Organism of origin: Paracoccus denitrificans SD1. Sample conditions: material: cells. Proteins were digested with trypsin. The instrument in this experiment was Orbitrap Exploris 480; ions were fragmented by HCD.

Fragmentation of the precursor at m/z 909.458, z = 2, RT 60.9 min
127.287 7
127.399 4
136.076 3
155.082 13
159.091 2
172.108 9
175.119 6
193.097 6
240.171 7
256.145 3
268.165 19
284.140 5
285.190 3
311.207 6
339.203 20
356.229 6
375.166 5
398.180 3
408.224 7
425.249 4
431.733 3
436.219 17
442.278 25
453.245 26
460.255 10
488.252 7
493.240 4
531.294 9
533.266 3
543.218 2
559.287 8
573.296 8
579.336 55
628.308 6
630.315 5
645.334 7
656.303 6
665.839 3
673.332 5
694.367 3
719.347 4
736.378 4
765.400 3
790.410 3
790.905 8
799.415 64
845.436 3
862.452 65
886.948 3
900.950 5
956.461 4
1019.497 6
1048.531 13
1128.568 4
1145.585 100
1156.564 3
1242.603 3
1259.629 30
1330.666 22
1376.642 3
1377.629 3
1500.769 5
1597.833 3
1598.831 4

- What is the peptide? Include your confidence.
  GYPGLANPWPADHPGLR
Reliability: 0.99

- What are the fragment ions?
  136.076 = Imm-Y, 155.082 = internal PG, 159.091 = Imm-W, 175.119 = y1, 193.097 = a2, 256.145 = internal PW-CO, 268.165 = internal PGL, 284.140 = internal PW, 339.203 = internal PGLA, 375.166 = b4, 398.180 = internal NPW, 425.249 = y4-NH3, 431.733 = y8(2+), 442.278 = y4, 453.245 = internal PGLAN, 460.255 = a5, 488.252 = b5, 531.294 = a6, 559.287 = b6, 573.296 = y10(2+), 579.336 = y5, 630.315 = y11(2+), 645.334 = a7, 656.303 = b7-NH3, 665.839 = y12(2+), 673.332 = b7, 694.367 = y6, 765.400 = y7, 790.410 = y15-H2O(2+), 790.905 = y15-NH3(2+), 799.415 = y15(2+), 862.452 = y8, 900.950 = precursor-NH3(2+), 956.461 = b9, 1048.531 = y9, 1128.568 = y10-NH3, 1145.585 = y10, 1242.603 = y11-NH3, 1259.629 = y11, 1330.666 = y12, 1376.642 = b13, 1500.769 = y14, 1597.833 = y15, 1598.831 = y15 isotope